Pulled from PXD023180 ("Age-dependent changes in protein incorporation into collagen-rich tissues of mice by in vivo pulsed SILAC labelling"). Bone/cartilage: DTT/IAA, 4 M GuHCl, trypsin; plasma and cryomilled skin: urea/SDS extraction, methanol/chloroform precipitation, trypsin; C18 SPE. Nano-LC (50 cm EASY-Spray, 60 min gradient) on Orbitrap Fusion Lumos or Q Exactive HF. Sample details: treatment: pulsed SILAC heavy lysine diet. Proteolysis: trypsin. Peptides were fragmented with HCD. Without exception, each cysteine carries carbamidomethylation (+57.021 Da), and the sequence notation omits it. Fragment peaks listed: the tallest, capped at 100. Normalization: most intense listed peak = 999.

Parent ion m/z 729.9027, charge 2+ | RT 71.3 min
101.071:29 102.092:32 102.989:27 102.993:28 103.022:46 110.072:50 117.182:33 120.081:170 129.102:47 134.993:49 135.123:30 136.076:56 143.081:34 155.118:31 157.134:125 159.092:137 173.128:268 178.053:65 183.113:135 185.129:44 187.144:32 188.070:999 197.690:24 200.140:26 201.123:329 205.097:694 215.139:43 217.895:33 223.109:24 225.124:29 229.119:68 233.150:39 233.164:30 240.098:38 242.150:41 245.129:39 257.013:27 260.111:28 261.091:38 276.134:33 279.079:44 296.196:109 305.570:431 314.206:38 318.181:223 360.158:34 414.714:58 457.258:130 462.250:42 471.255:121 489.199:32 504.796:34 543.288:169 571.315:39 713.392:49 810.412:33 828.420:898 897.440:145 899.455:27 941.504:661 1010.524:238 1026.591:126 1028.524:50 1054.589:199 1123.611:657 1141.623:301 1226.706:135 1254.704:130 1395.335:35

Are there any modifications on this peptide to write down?
No, none.

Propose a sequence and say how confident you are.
{"GTRLDGLDLISIW": 0.99}

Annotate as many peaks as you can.
205.097 [y1]; 318.181 [y2]; 543.288 [b5]; 713.392 [b7]; 828.420 [b8]; 414.714 [b8(2+)]; 941.504 [b9]; 471.255 [b9(2+)]; 1054.589 [b10]; 1141.623 [b11]; 571.315 [b11(2+)]; 1254.704 [b12]; 810.412 [b8-H2O]; 462.250 [b9-H2O(2+)]; 1123.611 [b11-H2O]; 1026.591 [a10]; 1226.706 [a12]; 173.128 [int. IS-CO]; 183.113 [int. IS-H2O]; 201.123 [int. IS]; 229.119 [int. LD]; 296.196 [int. LIS-H2O]; 314.206 [int. LIS]; 159.092 [Imm-W]

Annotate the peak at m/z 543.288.
That's b5 at m/z 543.288, in other words the first 5 residues (GTRLD), charge 1+.